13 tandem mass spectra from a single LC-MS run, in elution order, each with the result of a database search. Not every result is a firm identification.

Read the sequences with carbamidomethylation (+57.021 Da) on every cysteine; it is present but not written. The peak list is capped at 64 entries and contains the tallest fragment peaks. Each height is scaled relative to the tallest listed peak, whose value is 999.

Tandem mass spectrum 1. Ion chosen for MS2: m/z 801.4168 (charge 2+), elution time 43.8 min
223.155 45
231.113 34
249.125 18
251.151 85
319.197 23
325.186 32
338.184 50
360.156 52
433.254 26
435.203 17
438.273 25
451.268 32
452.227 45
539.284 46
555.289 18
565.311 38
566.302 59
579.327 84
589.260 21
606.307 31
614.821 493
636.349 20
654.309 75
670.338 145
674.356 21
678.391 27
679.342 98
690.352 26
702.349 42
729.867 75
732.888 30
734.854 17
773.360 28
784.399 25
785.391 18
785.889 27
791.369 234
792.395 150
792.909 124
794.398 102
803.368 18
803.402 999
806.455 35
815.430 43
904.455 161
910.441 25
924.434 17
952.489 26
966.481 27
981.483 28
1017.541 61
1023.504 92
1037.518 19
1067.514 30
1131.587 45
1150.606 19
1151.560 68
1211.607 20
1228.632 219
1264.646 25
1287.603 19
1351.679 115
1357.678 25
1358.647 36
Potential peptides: {"HPTLQGCQIINYR via the M+2 peak": "90%"}
Modified residues: only the fixed ones | Formula: C69H110N22O20S | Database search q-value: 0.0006 | Order not shown by the fragments: H1-T3, Y12-R13
Identified fragments:
| m/z | ion |
|---|---|
| 1023.504 | y8 |
| 1151.560 | y9 |
| 338.184 | y2 |
| 452.227 | y3 |
| 565.311 | y4 |
| 806.455 | y6 |
| 966.481 | y7 |
| 678.391 | y5 |
| 1264.646 | y10 |
| 674.356 | y11-H2O++ |
| 435.203 | y3-NH3 |

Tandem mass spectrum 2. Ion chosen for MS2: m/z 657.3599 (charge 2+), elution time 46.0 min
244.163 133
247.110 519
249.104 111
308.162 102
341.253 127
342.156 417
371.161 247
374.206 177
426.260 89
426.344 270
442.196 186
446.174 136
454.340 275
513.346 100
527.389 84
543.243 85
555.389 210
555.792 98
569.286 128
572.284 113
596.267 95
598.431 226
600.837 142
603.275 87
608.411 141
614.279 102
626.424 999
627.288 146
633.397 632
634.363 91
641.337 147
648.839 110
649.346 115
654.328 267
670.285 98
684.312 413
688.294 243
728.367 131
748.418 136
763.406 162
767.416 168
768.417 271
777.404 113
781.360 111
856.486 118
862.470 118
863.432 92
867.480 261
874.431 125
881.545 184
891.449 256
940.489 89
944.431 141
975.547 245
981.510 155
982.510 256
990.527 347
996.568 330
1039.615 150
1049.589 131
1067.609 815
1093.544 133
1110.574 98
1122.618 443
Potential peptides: {"KVIITAPSADAPM": "99%"}
Modified residues: none | Formula: C58H100N14O18S | Mass error: -0.6 ppm | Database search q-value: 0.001 | Order not shown by the fragments: K1-I3, P7-A9, P12-M13
Identified fragments:
| m/z | ion |
|---|---|
| 626.424 | b6 |
| 1067.609 | b11 |
| 247.110 | y2 |
| 996.568 | b10 |
| 454.340 | b4 |
| 426.344 | a4 |
| 688.294 | y7 |
| 598.431 | a6 |
| 555.389 | b5 |
| 442.196 | int. PSADA |
| 881.545 | b9 |
| 1039.615 | a11 |
| 608.411 | b6-H2O |
| 1049.589 | b11-H2O |
| 341.253 | b3 |
| 649.346 | p-NH3++ iso1 |
| 648.839 | p-NH3++ |
| 670.285 | y7-H2O |
| 527.389 | a5 |

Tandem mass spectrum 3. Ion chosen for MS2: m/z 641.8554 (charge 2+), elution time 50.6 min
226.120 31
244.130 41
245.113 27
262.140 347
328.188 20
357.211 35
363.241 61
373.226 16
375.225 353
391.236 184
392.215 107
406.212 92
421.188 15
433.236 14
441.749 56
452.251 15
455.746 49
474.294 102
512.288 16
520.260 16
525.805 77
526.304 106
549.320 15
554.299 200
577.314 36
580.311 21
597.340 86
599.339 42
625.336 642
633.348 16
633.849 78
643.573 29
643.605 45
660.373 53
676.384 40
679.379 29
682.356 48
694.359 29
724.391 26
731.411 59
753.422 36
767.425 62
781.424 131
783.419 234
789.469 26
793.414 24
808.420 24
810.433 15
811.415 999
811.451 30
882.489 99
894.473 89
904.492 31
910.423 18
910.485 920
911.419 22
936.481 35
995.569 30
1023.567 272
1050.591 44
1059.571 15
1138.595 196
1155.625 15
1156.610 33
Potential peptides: unassigned

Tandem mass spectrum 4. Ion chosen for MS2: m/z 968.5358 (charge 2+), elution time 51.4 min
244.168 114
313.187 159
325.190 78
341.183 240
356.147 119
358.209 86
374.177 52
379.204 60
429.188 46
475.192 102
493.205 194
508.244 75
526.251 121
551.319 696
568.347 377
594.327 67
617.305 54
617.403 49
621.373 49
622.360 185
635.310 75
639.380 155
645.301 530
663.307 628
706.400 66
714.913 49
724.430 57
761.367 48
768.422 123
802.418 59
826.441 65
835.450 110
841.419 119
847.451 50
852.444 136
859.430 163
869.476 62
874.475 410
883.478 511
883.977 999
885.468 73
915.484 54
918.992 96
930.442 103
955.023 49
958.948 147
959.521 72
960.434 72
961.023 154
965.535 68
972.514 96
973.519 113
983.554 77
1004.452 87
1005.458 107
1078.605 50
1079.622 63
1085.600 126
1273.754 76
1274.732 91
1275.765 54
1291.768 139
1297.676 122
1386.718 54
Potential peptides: no peptide assigned

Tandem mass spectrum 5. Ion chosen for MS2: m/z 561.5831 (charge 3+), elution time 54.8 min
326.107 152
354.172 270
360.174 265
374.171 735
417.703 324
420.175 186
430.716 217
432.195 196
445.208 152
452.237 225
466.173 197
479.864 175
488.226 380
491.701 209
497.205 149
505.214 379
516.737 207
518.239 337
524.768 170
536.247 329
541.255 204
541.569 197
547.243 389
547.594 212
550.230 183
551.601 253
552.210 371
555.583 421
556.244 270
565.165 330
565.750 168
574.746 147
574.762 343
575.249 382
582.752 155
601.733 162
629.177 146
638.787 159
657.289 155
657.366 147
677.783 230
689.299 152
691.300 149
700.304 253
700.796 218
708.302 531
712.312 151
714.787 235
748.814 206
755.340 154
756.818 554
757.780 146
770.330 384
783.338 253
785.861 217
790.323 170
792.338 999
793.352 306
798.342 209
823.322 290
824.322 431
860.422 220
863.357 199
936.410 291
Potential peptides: {"VANPVVELDGDEMTR + a calcium ion in place of two protons (+37.947 Da) (site open)": "90%"}
Identified fragments:
| m/z | ion |
|---|---|
| 792.338 | y14++ |
| 756.818 | y13++ |
| 708.302 | y6 |
| 555.583 | p-H2O+++ |
| 552.210 | y9++ |
| 518.239 | y4-H2O |
| 536.247 | y4 |
| 936.410 | y8 |
| 823.322 | y7 |
| 783.338 | y14-H2O++ |
| 860.422 | b8 |
| 601.733 | y10++ |
| 691.300 | int. PVVE(+37.95)LD |

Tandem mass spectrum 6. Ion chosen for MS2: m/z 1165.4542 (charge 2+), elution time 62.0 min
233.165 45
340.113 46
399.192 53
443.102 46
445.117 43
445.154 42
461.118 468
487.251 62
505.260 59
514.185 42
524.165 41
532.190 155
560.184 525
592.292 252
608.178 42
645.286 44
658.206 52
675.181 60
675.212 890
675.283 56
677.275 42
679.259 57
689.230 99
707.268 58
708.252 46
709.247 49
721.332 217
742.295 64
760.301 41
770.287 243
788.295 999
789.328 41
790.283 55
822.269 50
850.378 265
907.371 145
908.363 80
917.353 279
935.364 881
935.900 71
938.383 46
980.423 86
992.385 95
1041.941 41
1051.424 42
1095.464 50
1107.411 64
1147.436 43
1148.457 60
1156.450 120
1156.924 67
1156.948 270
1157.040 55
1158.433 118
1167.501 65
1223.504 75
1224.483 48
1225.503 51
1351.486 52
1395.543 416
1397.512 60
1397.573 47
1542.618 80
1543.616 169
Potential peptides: {"DDDDVDLFGDEDEEESEQTK": "99%"}
Modified residues: none | Formula: C93H136N22O48 | Mass error: +2.6 ppm | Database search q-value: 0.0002 | Order not shown by the fragments: E11-D12, E17-K20
Identified fragments:
| m/z | ion |
|---|---|
| 788.295 | b7 |
| 675.212 | b6 |
| 935.364 | b8 |
| 560.184 | b5 |
| 461.118 | b4 |
| 1395.543 | y12 |
| 917.353 | b8-H2O |
| 1156.948 | p-NH3++ |
| 850.378 | y7 |
| 592.292 | y5 |
| 770.287 | b7-H2O |
| 721.332 | y6 |
| 532.190 | a5 |
| 907.371 | a8 |
| 1156.450 | p-H2O++ |
| 992.385 | b9 |
| 1542.618 | y13 |
| 1223.504 | y10 |
| 1107.411 | b10 |
| 487.251 | y4-H2O |
| 505.260 | y4 |
| 1351.486 | b12 |
| 443.102 | b4-H2O |
| 445.154 | int. DDDV |
| 760.301 | a7 |

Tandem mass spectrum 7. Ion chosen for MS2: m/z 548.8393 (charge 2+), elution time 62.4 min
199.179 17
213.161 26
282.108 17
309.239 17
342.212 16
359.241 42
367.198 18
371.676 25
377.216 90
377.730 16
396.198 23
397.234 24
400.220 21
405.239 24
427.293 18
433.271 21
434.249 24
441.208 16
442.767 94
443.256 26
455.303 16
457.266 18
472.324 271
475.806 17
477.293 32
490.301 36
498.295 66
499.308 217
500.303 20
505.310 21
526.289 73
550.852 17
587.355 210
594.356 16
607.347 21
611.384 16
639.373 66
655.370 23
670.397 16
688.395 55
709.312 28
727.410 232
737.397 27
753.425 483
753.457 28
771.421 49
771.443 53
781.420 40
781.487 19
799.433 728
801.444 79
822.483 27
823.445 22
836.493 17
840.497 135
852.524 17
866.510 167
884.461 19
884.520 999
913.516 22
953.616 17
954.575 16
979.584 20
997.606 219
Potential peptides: {"VLIT(-18.01)TDLLAR": "40%", "VLITT(-18.01)DLLAR": "35%", "VLLTT(-18.01)DLLAR": "15%"}
Identified fragments, assuming the first:
| m/z | ion |
|---|---|
| 884.520 | y8 |
| 753.425 | y7-H2O |
| 472.324 | y4 |
| 997.606 | y9 |
| 499.308 | y9++ |
| 587.355 | y5 |
| 866.510 | y8-H2O |
| 442.767 | y8++ |
| 377.216 | y7-H2O++ |
| 688.395 | y6 |
| 771.443 | y7 |
| 359.241 | y3 |
| 490.301 | y9-H2O++ |
| 213.161 | b2 |
| 434.249 | y8-NH3++ |
| 607.347 | b6-H2O |
| 979.584 | y9-H2O |
| 670.397 | y6-H2O |
| 342.212 | y3-NH3 |
| 455.303 | y4-NH3 |

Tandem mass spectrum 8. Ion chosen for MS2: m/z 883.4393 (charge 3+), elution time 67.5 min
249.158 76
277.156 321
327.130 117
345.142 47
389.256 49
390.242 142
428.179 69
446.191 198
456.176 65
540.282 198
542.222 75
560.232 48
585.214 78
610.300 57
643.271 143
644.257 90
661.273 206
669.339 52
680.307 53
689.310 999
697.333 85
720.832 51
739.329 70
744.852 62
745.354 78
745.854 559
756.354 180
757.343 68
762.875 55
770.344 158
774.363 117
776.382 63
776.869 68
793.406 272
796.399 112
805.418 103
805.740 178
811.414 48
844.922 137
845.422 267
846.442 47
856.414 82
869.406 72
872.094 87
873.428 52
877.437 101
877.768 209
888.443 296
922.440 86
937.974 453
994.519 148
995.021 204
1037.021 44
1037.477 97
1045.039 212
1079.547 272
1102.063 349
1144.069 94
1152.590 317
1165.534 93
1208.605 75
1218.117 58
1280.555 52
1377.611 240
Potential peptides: {"DTQTNTIVSPFHDIPLVN(+0.98)EDYTK": "85%"}
Modified residues: deamidation on N18 | Formula: C117H178N28O42 | Mass error: +11.6 ppm | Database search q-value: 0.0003 | Order not shown by the fragments: D1-T2, F11-I14, P15-L16, N18-K23
Identified fragments:
| m/z | ion |
|---|---|
| 937.974 | y16++ |
| 1102.063 | y19++ |
| 1152.590 | y20++ |
| 888.443 | y15++ |
| 1079.547 | y9 |
| 845.422 | y14++ iso1 |
| 1045.039 | y18++ |
| 877.768 | p-NH3+++ |
| 661.273 | b6 |
| 995.021 | y17++ iso1 |
| 446.191 | b4 |
| 540.282 | y9++ |
| 756.354 | b7-H2O |
| 770.344 | y6 |
| 994.519 | y17++ |
| 643.271 | b6-H2O |
| 844.922 | y14++ |
| 327.130 | b3-H2O |
| 774.363 | b7 |
| 796.399 | y13++ |
| 877.437 | p-H2O+++ |
| 1144.069 | y20-NH3++ |
| 644.257 | b6-NH3 |
| 856.414 | b8-NH3 |
| 542.222 | b5-H2O |
| 869.406 | y7 |
| 428.179 | b4-H2O |
| 757.343 | b7-NH3 |
| 776.869 | b14-NH3++ |
| 776.382 | b14-H2O++ |
| 873.428 | b8 |
| 560.232 | b5 |
| 811.414 | y21+++ |
| 345.142 | b3 |

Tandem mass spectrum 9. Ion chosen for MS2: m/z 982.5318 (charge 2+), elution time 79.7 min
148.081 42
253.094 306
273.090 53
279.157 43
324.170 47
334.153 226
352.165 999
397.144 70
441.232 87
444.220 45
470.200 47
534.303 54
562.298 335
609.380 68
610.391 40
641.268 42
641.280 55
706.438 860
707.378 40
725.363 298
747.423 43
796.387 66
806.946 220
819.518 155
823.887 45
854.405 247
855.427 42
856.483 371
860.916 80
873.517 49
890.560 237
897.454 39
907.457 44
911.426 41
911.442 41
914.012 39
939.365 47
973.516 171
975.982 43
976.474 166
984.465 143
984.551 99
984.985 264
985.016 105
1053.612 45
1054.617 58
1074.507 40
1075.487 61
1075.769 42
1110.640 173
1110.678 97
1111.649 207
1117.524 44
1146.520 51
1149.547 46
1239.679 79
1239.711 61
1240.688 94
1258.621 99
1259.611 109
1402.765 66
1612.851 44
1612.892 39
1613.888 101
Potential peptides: {"HDVPIYEGYALPHAILR": "99%"}
Modified residues: none | Formula: C92H138N24O24 | Mass error: +8.9 ppm | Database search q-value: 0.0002 | Order not shown by the fragments: H1-D2, P4-I5, H13-R17
Identified fragments:
| m/z | ion |
|---|---|
| 352.165 | b3 |
| 706.438 | y6 |
| 856.483 | y15++ |
| 562.298 | b5 |
| 253.094 | b2 |
| 725.363 | b6 |
| 854.405 | b7 |
| 890.560 | y8 |
| 334.153 | b3-H2O |
| 806.946 | y14++ |
| 1111.649 | y10 iso1 |
| 1110.640 | y10 |
| 973.516 | p-H2O++ |
| 819.518 | y7 |
| 1258.621 | b11 |
| 1240.688 | y11 iso1 |
| 1239.679 | y11 |
| 609.380 | y5 |
| 1402.765 | y12 |
| 1054.617 | y9 iso1 |
| 534.303 | a5 |
| 873.517 | y8-NH3 |
| 324.170 | a3 |
| 1053.612 | y9 |
| 911.426 | b8 |
| 1074.507 | b9 |
| 1612.892 | y14 |

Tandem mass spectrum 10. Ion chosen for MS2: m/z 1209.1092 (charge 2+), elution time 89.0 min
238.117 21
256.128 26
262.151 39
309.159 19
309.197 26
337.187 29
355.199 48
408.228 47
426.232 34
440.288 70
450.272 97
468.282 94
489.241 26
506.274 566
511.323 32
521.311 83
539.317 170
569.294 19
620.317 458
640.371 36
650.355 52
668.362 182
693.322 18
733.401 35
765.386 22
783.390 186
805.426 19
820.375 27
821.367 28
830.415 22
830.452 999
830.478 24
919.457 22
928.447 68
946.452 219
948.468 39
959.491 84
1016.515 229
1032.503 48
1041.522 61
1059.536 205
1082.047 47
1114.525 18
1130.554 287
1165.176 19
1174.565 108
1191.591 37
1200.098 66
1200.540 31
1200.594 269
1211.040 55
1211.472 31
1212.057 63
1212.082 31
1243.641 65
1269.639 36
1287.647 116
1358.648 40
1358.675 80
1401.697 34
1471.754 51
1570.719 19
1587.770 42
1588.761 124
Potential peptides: no reliable match

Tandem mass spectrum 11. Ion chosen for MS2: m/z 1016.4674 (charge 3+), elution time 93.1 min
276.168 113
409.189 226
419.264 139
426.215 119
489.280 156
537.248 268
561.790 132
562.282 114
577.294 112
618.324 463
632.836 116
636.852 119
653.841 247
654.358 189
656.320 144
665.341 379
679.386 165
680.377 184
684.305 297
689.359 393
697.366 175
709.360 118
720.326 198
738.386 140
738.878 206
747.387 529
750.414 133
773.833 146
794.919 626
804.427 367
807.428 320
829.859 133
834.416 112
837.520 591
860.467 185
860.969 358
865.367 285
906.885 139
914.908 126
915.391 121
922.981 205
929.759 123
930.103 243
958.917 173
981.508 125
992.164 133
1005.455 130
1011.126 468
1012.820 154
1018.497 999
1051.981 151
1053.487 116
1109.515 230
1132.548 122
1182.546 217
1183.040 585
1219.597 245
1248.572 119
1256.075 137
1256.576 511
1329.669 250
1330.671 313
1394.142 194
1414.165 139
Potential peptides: {"FNFQFFNDGDYLNAVSEQSLAENVTR plus a sodium ion in place of a proton (+21.982 Da), site not determined": "40%"}
Identified fragments:
| m/z | ion |
|---|---|
| 1183.040 | y21++ iso1 |
| 618.324 | y5 |
| 689.359 | y6 |
| 537.248 | b4 |
| 409.189 | b3 |
| 1182.546 | y21++ |
| 489.280 | y4 |
| 1051.981 | y19++ |
| 1256.075 | y22++ |
| 276.168 | y2 |

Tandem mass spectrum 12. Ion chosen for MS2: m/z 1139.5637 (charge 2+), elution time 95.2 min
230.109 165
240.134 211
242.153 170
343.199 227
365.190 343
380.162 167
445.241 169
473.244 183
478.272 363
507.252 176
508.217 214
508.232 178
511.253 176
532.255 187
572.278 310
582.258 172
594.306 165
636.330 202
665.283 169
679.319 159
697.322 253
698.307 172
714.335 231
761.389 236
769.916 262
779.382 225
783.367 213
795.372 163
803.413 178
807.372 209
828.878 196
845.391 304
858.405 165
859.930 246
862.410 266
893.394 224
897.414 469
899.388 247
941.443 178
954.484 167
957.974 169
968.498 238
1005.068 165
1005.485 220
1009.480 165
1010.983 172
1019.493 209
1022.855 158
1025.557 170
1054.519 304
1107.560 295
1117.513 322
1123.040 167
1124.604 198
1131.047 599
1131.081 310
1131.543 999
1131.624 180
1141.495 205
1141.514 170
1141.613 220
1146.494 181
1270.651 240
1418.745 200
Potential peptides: {"AVANETGAFFFLINGPEIMSK + a sodium ion in place of a proton (+21.982 Da) (site open)": "40%"}
Identified fragments:
| m/z | ion |
|---|---|
| 1131.543 | p-NH3++ iso1 |
| 1131.047 | p-NH3++ |
| 897.414 | y8 |
| 478.272 | y4 |
| 365.190 | y3 |
| 1054.519 | y19++ |
| 697.322 | b8-NH3 |
| 1270.651 | y11 |
| 714.335 | b8 |
| 783.367 | y7 |
| 242.153 | b3 |

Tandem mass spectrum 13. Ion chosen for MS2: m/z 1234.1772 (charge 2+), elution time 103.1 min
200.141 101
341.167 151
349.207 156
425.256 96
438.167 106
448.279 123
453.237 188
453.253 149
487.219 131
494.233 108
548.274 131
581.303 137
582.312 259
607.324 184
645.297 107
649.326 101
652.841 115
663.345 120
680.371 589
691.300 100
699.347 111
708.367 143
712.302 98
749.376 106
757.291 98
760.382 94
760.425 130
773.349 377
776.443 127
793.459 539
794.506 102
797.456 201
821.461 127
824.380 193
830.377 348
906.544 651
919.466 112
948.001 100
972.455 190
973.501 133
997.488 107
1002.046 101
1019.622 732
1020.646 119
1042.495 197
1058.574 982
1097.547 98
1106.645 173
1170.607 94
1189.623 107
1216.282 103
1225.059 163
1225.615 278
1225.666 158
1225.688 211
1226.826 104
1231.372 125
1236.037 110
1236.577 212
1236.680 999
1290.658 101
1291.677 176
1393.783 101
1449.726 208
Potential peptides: {"PQNIQVILLSAAMPSDVLEVTTK": "90%"}
Modified residues: none | Formula: C109H187N27O35S | Mass error: -0.2 ppm | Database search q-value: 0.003 | Order not shown by the fragments: P1-I4, A12-E19, T21-K23
Identified fragments:
| m/z | ion |
|---|---|
| 1019.622 | b9 |
| 906.544 | b8 |
| 680.371 | b6 |
| 793.459 | b7 |
| 1106.645 | b10 |
| 1225.666 | p-NH3++ |
| 349.207 | y3 |
| 453.253 | b4 |
| 581.303 | b5 |
| 973.501 | y9-H2O |
| 776.443 | b7-NH3 |
| 448.279 | y4 |
| 663.345 | b6-NH3 |
| 1290.658 | y12 |

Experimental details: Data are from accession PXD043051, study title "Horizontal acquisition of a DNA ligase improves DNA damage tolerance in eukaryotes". Sample: Adineta vaga. Experimental condition: material: whole animal soluble protein extract. Proteins were cut into peptides with trypsin. Data were collected on timsTOF Pro.